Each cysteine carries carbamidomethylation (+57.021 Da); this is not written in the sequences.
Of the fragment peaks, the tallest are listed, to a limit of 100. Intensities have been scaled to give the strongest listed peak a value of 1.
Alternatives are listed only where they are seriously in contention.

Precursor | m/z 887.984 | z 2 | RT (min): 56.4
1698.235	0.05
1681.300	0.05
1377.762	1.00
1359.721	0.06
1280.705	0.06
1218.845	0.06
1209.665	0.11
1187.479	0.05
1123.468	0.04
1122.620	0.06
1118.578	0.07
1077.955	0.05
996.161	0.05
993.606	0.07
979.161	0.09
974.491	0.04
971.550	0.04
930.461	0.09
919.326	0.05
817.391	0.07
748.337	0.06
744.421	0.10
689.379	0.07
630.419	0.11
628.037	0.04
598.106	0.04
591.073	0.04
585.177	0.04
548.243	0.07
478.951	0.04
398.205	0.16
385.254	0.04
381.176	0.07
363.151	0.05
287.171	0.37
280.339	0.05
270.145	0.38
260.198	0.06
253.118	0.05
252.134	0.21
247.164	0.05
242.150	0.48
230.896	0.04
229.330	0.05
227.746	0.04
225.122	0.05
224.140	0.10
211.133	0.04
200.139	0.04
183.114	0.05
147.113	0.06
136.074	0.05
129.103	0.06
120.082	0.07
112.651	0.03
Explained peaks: [(147.11, "y1 +K"), (260.20, "y2 +I"), (630.42, "y6"), (993.61, "y9 +YTV"), (1122.62, "y10 +E"), (1209.67, "y11 +S"), (1280.71, "y12 +A"), (1377.76, "y13 +P"), (689.38, "y13++"), (270.15, "b2 +(ac)-NL"), (398.21, "b3 +Q"), (129.10, "y1-H2O"), (744.42, "y14-H2O++"), (252.13, "b2-H2O"), (253.12, "b2-NH3"), (381.18, "b3-NH3"), (242.15, "a2"), (136.07, "immonium Y")]
Best candidate: (ac)-NLQPASEYTVSLVAIK
P(correct): 99%
Alternative assignments: nothing close
Mods: acetylation on the N-terminus; Theoretical neutral mass: 1773.9513 Da; Intensity explained: 59%; Bond coverage: 9 of 15; Neutral mass: 1773.953 Da

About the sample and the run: The sample comes from Homo sapiens. Protein cleavage by trypsin. Dissociation method: HCD.